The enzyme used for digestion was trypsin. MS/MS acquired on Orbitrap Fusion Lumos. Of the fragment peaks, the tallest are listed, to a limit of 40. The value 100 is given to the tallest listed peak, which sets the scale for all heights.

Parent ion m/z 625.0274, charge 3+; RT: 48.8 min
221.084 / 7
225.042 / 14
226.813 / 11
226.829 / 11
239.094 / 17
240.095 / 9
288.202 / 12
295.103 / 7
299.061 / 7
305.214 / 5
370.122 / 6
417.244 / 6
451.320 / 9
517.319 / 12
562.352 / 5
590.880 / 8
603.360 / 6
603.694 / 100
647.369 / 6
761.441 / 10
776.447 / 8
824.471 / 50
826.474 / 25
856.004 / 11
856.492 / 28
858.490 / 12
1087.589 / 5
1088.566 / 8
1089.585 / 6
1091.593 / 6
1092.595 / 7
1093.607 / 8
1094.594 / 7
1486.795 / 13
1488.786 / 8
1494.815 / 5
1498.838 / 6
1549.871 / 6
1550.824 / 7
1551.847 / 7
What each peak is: y2 +LR = 288.202, y3 +E = 417.244, b3 +(tmtpro)-GVT = 562.352, b5 +VD = 776.447, y8-H2O^2+ = 647.369, y10-NH3 = 1494.815, parent-CH4SO^3+ = 603.694, intact tag = 305.214
Sequences that fit:
  (tmtpro)-GVTVDK(tmtpro)M(ox)TELR [0.90]
Calculated mass: 1872.0636 Da | Bond coverage: 4 of 10 | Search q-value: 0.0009 | Order not shown by the fragments: G1-T3, V4-D5, K6-T8, L10-R11